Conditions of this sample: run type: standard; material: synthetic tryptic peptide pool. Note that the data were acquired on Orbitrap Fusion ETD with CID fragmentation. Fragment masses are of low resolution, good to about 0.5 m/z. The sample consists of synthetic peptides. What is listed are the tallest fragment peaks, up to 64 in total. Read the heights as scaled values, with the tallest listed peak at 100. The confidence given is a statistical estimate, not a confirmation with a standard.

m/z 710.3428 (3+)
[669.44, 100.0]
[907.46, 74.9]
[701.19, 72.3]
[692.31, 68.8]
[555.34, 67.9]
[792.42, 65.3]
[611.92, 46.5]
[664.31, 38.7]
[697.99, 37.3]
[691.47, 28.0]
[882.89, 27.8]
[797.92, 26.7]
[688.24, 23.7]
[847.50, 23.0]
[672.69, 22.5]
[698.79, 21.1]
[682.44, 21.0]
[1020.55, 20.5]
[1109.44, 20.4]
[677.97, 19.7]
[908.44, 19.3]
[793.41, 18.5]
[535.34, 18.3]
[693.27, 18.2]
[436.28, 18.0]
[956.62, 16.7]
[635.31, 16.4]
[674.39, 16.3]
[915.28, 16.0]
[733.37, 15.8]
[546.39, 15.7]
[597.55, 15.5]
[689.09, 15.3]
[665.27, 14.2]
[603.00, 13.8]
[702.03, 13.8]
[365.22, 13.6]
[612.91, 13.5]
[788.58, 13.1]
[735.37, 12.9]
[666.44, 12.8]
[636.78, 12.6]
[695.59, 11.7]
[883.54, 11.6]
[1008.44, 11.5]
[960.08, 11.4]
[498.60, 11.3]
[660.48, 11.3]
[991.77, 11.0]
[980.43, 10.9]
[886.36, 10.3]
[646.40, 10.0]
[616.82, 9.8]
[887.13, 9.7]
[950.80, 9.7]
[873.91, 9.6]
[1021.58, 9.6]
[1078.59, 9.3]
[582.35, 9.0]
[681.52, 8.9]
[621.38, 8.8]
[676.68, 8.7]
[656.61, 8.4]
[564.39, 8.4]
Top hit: LPSANHSDSAELDGAEVAFAK
Estimated probability: 99%
PTMs: none
Formula: C91H141N25O34
Share of listed intensity explained: 55%
Backbone bonds with an ion: 12 of 20
Measured neutral mass: 2128.007 Da
Specificity: one end was not made by the enzyme
Residues whose order the peaks leave open: S3-A10, A20-K21
Ions assigned:
365.22,y3
436.28,y4
535.34,y5
664.31,y6
735.37,y7
792.42,y8
907.46,y9
1020.55,y10
960.08,y19^2
1008.44,y20^2
980.43,b10
1109.44,b11
555.34,b11^2
611.92,b12^2
669.44,b13^2
697.99,b14^2
733.37,b15^2
797.92,b16^2
847.50,b17^2
882.89,b18^2
956.62,b19^2
646.40,y6-H2O
660.48,b13-H2O^2
665.27,y6+i
793.41,y8+i
908.44,y9+i
1021.58,y10+i